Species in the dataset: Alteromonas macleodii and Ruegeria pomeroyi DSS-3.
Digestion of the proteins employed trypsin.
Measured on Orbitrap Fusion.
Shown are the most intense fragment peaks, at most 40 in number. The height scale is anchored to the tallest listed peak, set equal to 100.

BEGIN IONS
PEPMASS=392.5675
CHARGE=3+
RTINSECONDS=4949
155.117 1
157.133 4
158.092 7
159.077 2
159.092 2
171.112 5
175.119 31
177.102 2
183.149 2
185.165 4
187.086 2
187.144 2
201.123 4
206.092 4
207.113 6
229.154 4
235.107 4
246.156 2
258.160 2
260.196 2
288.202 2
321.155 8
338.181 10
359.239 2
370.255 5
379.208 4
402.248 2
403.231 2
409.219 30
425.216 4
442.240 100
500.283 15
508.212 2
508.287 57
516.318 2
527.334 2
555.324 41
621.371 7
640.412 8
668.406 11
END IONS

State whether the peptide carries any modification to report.
None to report.

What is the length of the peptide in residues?
The peptide has 10 residues.

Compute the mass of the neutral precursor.
The value is 1174.681 Da, the product of (m/z − 1.00728) and 3.

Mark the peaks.
y1-NH3 158.09
internal LG 171.11
y1 175.12
internal AY-CO 207.11
internal AY 235.11
y2-NH3 321.16
y2 338.18
y3 409.22
b4-NH3 425.22
b4 442.24
y4 508.29
b5 555.32
y5 621.37
a6 640.41
b6 668.41

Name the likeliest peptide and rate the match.
  RLGDIIVAYR (99%)

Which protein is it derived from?
Formate--tetrahydrofolate ligase (fhs1, Q5LNV0, Ruegeria pomeroyi), residues 220 to 229.